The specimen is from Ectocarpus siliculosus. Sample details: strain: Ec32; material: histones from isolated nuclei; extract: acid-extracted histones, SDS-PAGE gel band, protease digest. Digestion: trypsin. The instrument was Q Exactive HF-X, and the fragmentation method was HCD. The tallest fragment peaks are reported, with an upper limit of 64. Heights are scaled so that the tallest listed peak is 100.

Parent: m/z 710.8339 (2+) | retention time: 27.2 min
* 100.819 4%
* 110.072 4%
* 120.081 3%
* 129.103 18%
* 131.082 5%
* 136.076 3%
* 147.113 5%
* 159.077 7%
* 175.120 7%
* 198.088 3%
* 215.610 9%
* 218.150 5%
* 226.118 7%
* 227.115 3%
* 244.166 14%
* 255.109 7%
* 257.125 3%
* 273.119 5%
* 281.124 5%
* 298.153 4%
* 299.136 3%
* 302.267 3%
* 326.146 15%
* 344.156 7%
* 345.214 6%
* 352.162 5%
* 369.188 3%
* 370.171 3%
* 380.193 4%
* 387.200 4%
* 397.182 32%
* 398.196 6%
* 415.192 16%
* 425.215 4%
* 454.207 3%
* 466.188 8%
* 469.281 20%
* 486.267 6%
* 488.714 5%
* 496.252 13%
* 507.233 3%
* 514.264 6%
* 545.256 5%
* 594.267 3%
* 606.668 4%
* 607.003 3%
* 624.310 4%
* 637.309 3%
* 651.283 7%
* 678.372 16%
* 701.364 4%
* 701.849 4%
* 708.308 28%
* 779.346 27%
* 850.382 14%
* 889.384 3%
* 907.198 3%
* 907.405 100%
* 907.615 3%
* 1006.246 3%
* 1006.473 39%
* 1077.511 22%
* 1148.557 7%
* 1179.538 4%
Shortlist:
- GGGTAAVGAAGGSGGMSR (99%)
Chemical formula: C54H93N21O22S
Calculated mass: 1419.6525 Da
From protein: Soluble NSF Attachment Protein (SNAP) Receptor (SNARE) (SNR12, D8LCV7)
Position in protein: 41-58
Explained peaks: 131.082 is internal-GT-CO; 159.077 is internal-GT; 175.120 is y1; 255.109 is b4-H2O; 257.125 is internal-GAAG; 273.119 is b4; 326.146 is b5-H2O; 344.156 is b5; 387.200 is a6; 397.182 is b6-H2O; 415.192 is b6; 454.207 is y11²⁺; 486.267 is a7; 496.252 is b7-H2O; 507.233 is y5; 514.264 is b7; 594.267 is y6; 624.310 is b9-H2O; 651.283 is y7; 708.308 is y8; 779.346 is y9; 850.382 is y10; 907.405 is y11; 1006.473 is y12; 1077.511 is y13; 1148.557 is y14